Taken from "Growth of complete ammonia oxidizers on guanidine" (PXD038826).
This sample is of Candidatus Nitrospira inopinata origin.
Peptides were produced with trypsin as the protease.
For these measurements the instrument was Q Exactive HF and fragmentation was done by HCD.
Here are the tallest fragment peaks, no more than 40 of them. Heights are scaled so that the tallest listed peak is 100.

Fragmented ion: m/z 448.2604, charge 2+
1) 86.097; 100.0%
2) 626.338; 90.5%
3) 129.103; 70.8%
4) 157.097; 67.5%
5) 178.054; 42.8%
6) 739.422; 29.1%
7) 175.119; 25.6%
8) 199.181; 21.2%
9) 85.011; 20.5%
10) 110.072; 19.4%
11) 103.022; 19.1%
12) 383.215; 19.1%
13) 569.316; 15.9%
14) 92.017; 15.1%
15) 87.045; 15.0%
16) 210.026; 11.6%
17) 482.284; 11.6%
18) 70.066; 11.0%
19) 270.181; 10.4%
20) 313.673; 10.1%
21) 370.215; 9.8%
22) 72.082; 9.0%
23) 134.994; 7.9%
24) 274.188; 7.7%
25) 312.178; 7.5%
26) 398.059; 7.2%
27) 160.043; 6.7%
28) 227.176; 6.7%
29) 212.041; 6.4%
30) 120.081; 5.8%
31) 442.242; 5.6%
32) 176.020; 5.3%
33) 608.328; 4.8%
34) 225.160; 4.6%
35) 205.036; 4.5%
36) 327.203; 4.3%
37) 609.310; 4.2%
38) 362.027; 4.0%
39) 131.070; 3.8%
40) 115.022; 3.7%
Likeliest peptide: [+43.0058]-LLGSVAHR
How sure: probable
Mods: carbamylation on the N-terminus | Formula: C38H66N14O11 | Calculated monoisotopic mass: 894.5035 Da | Error: +3.0 ppm | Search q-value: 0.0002 | Source protein: Putative Universal stress protein (NITINOP_0546, A0A0S4KV56) | Organism: Candidatus Nitrospira
Explained peaks:
1) 86.097; 100.0% Imm-L/I
2) 626.338; 90.5% y6
3) 129.103; 70.8% a1
4) 157.097; 67.5% b1
5) 178.054; 42.8% ?
6) 739.422; 29.1% y7
7) 175.119; 25.6% y1
8) 199.181; 21.2% ?
9) 85.011; 20.5% ?
10) 110.072; 19.4% Imm-H
11) 103.022; 19.1% ?
12) 383.215; 19.1% y3
13) 569.316; 15.9% y5
14) 92.017; 15.1% ?
15) 87.045; 15.0% ?
16) 210.026; 11.6% ?
17) 482.284; 11.6% y4
18) 70.066; 11.0% ?
19) 270.181; 10.4% b2
20) 313.673; 10.1% y6++
21) 370.215; 9.8% y7++
22) 72.082; 9.0% Imm-V
23) 134.994; 7.9% ?
24) 274.188; 7.7% ?
25) 312.178; 7.5% y2
26) 398.059; 7.2% ?
27) 160.043; 6.7% ?
28) 227.176; 6.7% ?
29) 212.041; 6.4% ?
30) 120.081; 5.8% ?
31) 442.242; 5.6% ?
32) 176.020; 5.3% ?
33) 608.328; 4.8% y6-H2O
34) 225.160; 4.6% ?
35) 205.036; 4.5% ?
36) 327.203; 4.3% b3
37) 609.310; 4.2% y6-NH3
38) 362.027; 4.0% ?
39) 131.070; 3.8% ?
40) 115.022; 3.7% ?